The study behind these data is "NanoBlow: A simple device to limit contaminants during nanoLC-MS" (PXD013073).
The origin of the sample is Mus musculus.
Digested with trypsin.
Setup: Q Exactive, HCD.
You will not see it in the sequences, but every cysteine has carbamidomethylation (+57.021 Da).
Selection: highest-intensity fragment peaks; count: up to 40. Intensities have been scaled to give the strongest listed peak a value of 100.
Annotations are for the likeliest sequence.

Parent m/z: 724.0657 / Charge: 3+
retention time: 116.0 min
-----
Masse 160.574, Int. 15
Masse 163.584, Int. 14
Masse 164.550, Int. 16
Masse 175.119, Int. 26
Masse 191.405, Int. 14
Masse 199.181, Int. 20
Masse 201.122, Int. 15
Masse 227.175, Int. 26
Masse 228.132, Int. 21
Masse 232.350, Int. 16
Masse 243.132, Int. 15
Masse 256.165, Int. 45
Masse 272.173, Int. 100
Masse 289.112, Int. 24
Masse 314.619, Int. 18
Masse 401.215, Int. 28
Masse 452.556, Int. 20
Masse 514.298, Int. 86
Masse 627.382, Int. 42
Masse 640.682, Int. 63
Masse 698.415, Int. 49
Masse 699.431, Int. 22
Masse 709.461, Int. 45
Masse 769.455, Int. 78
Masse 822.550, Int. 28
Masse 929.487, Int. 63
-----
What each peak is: 175.119 = y1; 199.181 = int LL-CO; 201.122 = int LS; 227.175 = int LL; 228.132 = int VQ; 243.132 = int LE; 256.165 = b3; 272.173 = y2; 401.215 = y3; 514.298 = y4; 627.382 = y5; 698.415 = y6; 709.461 = b7; 769.455 = y7; 822.550 = b8; 929.487 = y8
Proposed peptide: VGVVQLLLSSNMCAALLEPR
Confidence in the match: near certain
Other candidates: nothing close
Formula: C94H164N26O28S2
Monoisotopic mass: 2169.1650 Da
Error: +4.7 ppm
Matched intensity: 76%
Species: Mus musculus
Observed mass: 2169.175 Da
Stretches of unproven order: V1-V3, V4-L7, S9-M12